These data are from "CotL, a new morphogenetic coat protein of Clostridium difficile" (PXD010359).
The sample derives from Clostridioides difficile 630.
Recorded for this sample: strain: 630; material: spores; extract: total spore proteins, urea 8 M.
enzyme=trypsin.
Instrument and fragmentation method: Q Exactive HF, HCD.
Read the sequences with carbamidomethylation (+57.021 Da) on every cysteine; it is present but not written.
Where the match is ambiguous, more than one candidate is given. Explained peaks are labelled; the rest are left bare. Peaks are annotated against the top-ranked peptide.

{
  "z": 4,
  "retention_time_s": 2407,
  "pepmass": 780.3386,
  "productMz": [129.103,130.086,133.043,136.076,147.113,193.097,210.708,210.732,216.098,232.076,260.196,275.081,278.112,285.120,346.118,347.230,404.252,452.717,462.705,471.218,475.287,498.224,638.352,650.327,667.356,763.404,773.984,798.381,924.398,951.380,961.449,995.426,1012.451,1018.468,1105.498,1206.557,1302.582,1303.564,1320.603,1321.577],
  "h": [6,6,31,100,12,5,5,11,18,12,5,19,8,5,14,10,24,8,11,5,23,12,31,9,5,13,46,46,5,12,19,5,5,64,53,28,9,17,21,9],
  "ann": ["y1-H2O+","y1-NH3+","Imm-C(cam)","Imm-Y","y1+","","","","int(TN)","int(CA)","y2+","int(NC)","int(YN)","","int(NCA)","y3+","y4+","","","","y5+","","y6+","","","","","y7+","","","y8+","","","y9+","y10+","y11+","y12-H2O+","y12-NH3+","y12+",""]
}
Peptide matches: {"(+42.01)-M(+15.99)KNNNLNCAATNCAYNTSGYCYAGSIK": 0.65, "M(+15.99)K(+42.01)NNNLNCAATNCAYNTSGYCYAGSIK": 0.25}
The peaks do not settle the modification site.
From protein: DUF1540 domain-containing protein (CD630_23750, Q185P6)
Organism: Clostridioides difficile
Measured neutral mass: 3117.325 Da